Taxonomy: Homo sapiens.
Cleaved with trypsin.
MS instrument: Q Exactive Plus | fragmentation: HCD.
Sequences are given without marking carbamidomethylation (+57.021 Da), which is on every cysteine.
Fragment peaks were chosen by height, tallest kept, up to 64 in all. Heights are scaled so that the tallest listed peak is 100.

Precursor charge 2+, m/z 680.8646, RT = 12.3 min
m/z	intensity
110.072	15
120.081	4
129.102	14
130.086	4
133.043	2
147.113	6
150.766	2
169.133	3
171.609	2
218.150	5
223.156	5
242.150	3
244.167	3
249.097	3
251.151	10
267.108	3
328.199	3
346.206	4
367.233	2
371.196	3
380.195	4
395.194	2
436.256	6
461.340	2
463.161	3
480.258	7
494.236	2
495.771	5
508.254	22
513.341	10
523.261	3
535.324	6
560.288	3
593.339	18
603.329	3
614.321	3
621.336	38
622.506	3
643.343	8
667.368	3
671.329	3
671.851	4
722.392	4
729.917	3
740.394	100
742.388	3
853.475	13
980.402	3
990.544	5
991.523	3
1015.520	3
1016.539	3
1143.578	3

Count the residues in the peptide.
A total of 13 residues.

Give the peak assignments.
mz,ion
147.113,y1
218.150,y2
346.206,y3
643.343,y6
740.394,y7
853.475,y8
990.544,y9
495.771,y9++
560.288,y10++
242.150,b3
371.196,b4
508.254,b5
621.336,b6
1015.520,b10
1143.578,b11
129.102,y1-H2O
130.086,y1-NH3
328.199,y3-H2O
722.392,y7-H2O
603.329,b6-H2O
480.258,a5
593.339,a6
671.851,precursor-H2O++
223.156,internal HL-CO
249.097,internal EH-H2O
251.151,internal HL
267.108,internal EH
380.195,internal LEH
395.194,internal PPAE
110.072,imm(H)

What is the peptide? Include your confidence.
{"AGLEHLPPAEQAK": "99%"}

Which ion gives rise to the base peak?
The ion observed at m/z 740.394 is y7. It represents the last 7 residues (PPAEQAK), charge 1+.